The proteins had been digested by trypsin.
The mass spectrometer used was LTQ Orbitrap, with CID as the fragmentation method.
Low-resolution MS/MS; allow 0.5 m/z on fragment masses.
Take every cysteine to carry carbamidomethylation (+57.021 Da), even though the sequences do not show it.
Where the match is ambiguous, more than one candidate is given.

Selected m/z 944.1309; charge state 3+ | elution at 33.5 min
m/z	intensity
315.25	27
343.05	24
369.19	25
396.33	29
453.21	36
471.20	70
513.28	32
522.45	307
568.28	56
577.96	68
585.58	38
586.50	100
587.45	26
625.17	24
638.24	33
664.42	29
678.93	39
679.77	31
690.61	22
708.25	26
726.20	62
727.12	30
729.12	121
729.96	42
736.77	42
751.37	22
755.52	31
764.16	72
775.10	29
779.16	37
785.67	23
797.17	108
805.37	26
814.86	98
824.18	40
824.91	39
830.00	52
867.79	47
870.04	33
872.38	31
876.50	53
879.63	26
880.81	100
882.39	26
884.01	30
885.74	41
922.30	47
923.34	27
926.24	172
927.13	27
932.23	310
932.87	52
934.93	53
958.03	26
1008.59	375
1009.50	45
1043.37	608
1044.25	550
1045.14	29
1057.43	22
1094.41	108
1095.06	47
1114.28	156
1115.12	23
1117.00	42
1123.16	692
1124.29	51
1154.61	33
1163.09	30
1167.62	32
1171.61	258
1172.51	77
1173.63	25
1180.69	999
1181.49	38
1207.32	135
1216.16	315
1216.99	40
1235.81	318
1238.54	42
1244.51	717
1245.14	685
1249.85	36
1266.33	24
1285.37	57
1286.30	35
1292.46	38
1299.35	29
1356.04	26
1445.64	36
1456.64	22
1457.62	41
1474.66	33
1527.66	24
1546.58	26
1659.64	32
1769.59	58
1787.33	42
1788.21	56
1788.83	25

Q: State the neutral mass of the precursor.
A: 2829.371 Da, calculated as (m/z − 1.00728) × 3.

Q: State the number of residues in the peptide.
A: It has 30 residues.

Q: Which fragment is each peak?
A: 1043.37 = y10, 522.45 = y10++, 1457.62 = y14, 814.86 = y16++ +AV, 958.03 = y19++ +SSL, 1008.59 = y20++ +T, 1094.41 = y22++ +TA, 1123.16 = y23++ +G, 1180.69 = y24++ +D, 1216.16 = y25++ +A, 1244.51 = y26++ +G, 343.05 = b4, 471.20 = b6 +GA, 1474.66 = b17, 1114.28 = y23-H2O++, 1171.61 = y24-H2O++, 1207.32 = y25-H2O++, 1235.81 = y26-H2O++, 880.81 = y28-H2O+++, 453.21 = b6-H2O, 568.28 = b7-H2O, 625.17 = b8-H2O, 797.17 = b10-H2O, 586.50 = y11++ or b7, 729.12 = b17-H2O++ or y14++

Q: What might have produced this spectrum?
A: DGGLGADGTATSSLAVTAIEPPLDHLAGSH (0.99)

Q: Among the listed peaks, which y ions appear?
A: y10, y14, y16, y19, y20, y22, y23, y24, y25 and y26.

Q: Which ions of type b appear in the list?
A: b4, b6 and b17.

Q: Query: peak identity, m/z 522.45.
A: You are looking at y10++ at m/z 522.45, which corresponds to the last 10 residues (PPLDHLAGSH), charge 2+.